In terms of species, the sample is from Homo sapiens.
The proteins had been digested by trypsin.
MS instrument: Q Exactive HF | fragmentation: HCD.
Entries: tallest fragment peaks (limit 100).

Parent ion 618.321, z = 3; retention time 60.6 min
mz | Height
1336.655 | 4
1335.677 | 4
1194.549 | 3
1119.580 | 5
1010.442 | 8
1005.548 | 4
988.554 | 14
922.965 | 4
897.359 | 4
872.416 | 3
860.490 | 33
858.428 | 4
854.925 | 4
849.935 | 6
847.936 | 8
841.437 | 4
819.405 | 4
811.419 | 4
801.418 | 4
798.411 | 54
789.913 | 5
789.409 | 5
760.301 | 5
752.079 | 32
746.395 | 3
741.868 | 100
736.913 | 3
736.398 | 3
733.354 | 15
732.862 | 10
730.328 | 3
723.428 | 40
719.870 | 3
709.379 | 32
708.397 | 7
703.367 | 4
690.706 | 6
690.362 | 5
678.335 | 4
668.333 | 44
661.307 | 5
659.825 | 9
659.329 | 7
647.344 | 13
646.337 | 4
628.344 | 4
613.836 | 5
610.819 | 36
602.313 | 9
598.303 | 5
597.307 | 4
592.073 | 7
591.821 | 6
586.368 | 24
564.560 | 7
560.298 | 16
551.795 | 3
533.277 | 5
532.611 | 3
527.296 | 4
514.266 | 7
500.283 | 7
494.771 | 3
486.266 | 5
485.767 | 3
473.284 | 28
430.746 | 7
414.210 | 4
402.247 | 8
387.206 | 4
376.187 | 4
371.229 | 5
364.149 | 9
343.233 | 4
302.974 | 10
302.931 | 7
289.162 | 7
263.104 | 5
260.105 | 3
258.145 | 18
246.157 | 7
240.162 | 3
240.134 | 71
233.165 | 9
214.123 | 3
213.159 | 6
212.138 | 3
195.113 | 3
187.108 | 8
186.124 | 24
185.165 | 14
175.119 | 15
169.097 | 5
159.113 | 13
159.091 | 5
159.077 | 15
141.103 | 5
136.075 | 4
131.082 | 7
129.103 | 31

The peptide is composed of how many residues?
A total of 16 residues.

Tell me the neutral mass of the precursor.
Mass (neutral) 1851.941 Da, computed as (m/z − 1.00728) × 3.

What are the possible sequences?
1. ASVLFDTMQHHLALNR | 99%

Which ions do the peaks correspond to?
131.082: a2, 159.077: b2, 159.113: int. SV-CO, 169.097: int. SV-H2O, 175.119: y1, 185.165: int. VL-CO, 187.108: int. SV, 213.159: int. VL, 240.134: b3-H2O, 258.145: b3, 260.105: int. MQ, 263.104: int. FD, 289.162: y2, 343.233: a4, 364.149: int. FDT, 371.229: b4, 376.187: int. LFD, 402.247: y3, 430.746: y7(2+), 473.284: y4, 486.266: y8-NH3(2+), 494.771: y8(2+), 500.283: b5-H2O, 532.611: y13(3+), 560.298: y9(2+), 586.368: y5, 602.313: y10-NH3(2+), 610.819: y10(2+), 659.329: y11-H2O(2+), 659.825: y11-NH3(2+), 668.333: y11(2+), 723.428: y6, 732.862: y12-H2O(2+), 733.354: y12-NH3(2+), 741.868: y12(2+), 789.409: y13-H2O(2+), 789.913: y13-H2O(2+) isotope, 798.411: y13(2+), 860.490: y7, 988.554: y8, 1119.580: y9